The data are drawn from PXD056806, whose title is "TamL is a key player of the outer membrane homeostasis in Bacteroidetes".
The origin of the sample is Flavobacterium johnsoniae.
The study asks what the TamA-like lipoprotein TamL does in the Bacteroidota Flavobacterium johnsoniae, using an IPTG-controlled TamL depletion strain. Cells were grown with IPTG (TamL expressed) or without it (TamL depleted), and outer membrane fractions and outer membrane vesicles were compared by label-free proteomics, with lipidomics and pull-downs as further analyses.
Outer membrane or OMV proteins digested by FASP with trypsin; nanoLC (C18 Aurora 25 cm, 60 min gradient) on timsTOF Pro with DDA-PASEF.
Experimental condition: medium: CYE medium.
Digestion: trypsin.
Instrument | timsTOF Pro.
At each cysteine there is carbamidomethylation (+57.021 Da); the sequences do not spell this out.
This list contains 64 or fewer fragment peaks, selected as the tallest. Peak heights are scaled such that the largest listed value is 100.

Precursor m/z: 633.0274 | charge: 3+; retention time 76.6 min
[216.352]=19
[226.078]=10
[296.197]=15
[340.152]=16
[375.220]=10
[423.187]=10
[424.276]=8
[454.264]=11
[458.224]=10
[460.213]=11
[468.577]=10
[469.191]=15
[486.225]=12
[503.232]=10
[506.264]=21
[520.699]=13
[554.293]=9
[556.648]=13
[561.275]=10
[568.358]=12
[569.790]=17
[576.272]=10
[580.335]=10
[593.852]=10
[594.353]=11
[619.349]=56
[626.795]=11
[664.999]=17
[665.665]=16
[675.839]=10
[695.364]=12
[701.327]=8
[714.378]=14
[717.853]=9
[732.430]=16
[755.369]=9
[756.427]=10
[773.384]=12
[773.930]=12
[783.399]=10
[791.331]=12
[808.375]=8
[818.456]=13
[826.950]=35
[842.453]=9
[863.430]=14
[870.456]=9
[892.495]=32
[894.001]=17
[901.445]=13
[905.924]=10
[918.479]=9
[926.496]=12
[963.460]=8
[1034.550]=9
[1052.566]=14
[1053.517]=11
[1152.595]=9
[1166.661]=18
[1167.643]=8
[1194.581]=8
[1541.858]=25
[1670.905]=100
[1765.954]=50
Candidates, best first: {"LLENEIKPDIIIMDLK": 0.99}
Modifications: none | Calculated monoisotopic mass: 1896.0642 Da | Precursor error: -2.0 ppm | Protein match: Two component transcriptional regulator, LuxR family (Fjoh_0036, A5FNZ8) | Taxon: Flavobacterium johnsoniae | Neutral mass: 1896.060 Da | Order not fixed by the main ion series: N4-D9, D14-K16
Peak assignments: 375.220 -> y3 | 454.264 -> IKPD internal | 506.264 -> y4 | 619.349 -> y5 | 695.364 -> b6-NH3 | 732.430 -> y6 | 826.950 -> y14-H2O²⁺ | 892.495 -> y15²⁺ | 1034.550 -> b9-H2O | 1052.566 -> b9 | 1541.858 -> y13 | 1670.905 -> y14 | 1765.954 -> y15-H2O